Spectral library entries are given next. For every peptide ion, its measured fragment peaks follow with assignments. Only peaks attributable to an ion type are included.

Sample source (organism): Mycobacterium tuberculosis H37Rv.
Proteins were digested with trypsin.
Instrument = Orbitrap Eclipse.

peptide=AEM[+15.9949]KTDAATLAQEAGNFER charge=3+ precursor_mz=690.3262
693.33 (100) y6
622.30 (67) y5
822.38 (66) y7
950.43 (65) y8
917.40 (46) b9-H2O
1021.47 (44) y9
935.42 (30) b9
459.21 (28) b9-H2O 2+
933.41 (28) y8-NH3
175.12 (21) y1
834.37 (15) b8
515.75 (15) b10-H2O 2+
466.72 (15) y8-H2O 2+
763.33 (11) b7
468.21 (11) b9 2+
201.09 (10) b2
200.10 (10) int AQ
258.11 (10) int QE
565.27 (9) y4
329.15 (9) int AQE
804.37 (9) y7-H2O
1004.45 (9) y9-NH3
173.09 (9) a2
1134.55 (8) y10
451.23 (8) y3
605.27 (8) y5-NH3
692.29 (8) b6
932.42 (8) y8-H2O
ID confidence: 0.99

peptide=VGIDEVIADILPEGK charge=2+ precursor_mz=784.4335
430.23 (100) y4
955.55 (46) y9
842.46 (40) y8
543.31 (25) y5
439.26 (23) int DILP
385.21 (18) b4
1054.61 (17) y10
1298.69 (17) y12
514.25 (16) b5
204.13 (16) y2
344.15 (16) int DEV
656.40 (15) y6
ID confidence: 0.99